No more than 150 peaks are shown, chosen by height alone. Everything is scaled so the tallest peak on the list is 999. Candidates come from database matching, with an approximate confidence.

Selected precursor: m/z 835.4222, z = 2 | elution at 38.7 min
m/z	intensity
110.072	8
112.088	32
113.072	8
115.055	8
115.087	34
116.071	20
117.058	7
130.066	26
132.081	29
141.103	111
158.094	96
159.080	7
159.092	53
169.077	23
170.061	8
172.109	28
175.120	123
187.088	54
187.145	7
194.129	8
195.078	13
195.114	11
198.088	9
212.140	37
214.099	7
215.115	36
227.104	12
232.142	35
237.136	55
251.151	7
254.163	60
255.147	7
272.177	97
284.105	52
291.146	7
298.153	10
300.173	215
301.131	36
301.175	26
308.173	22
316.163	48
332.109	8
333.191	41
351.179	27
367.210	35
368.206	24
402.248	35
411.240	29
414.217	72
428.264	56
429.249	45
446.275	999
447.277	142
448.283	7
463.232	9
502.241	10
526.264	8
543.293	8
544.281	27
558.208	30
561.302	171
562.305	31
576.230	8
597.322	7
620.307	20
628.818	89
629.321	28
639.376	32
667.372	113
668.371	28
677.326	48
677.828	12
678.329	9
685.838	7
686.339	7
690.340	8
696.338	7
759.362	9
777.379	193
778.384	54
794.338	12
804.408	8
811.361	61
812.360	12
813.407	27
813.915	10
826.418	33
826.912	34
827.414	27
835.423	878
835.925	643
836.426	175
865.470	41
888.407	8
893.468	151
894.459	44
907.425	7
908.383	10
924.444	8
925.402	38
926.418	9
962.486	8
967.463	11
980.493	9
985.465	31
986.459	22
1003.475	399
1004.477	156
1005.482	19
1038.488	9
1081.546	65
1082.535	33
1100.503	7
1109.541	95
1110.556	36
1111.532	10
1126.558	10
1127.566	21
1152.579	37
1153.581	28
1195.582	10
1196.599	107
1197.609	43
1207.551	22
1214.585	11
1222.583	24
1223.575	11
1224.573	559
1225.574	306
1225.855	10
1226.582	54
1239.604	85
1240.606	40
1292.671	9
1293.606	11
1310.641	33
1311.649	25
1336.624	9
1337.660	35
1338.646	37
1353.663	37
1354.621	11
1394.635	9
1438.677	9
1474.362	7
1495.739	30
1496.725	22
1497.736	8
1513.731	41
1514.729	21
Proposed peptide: LWNPRPESEDLTGR
P(correct): 0.99
Modified residues: none
Backbone bonds with an ion: 10 of 13
Neutral mass: 1668.830 Da
Order not shown by the fragments: L1-W2, P4-R5, P6-E7
Matched peaks:
175.120,y1
232.142,y2
333.191,y3
446.275,y4
561.302,y5
690.340,y6
777.379,y7
1003.475,y9
502.241,y9 2+
628.818,y11 2+
685.838,y12 2+
300.173,b2
414.217,b3
667.372,b5
893.468,b7
980.493,b8
1109.541,b9
1224.573,b10
1337.660,b11
1495.739,b13
158.094,y1-NH3
215.115,y2-NH3
316.163,y3-NH3
428.264,y4-H2O
429.249,y4-NH3
543.293,y5-H2O
544.281,y5-NH3
759.362,y7-H2O
888.407,y8-H2O
985.465,y9-H2O
1239.604,y11-NH3
620.307,y11-NH3 2+
677.326,y12-NH3 2+
962.486,b8-H2O
1207.551,b10-NH3
272.177,a2
639.376,a5
865.470,a7
1081.546,a9
826.418,precursor-H2O 2+
835.423,precursor 2+
227.104,internal-PE
254.163,internal-PR
301.131,internal-WN
332.109,internal-SED
368.206,internal-NPR
558.208,internal-PESED
696.338,internal-PRPESE
112.088,imm R-NH3
159.092,imm W
301.175,b2 isotope
447.277,y4 isotope
448.283,y4 2nd isotope
562.305,y5 isotope
629.321,y11 2+ isotope
668.371,b5 isotope
677.828,y12-NH3 2+ isotope
678.329,y12-NH3 2+ 2nd isotope
686.339,y12 2+ isotope
778.384,y7 isotope
826.912,precursor-H2O 2+ isotope
827.414,precursor-H2O 2+ 2nd isotope
835.925,precursor 2+ isotope
836.426,precursor 2+ 2nd isotope
1004.477,y9 isotope
1005.482,y9 2nd isotope
1225.574,b10 isotope
1226.582,b10 2nd isotope
1240.606,y11-NH3 isotope

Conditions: The sample was sourced from Homo sapiens. Digestion enzyme: trypsin. Fragmentation mode: HCD.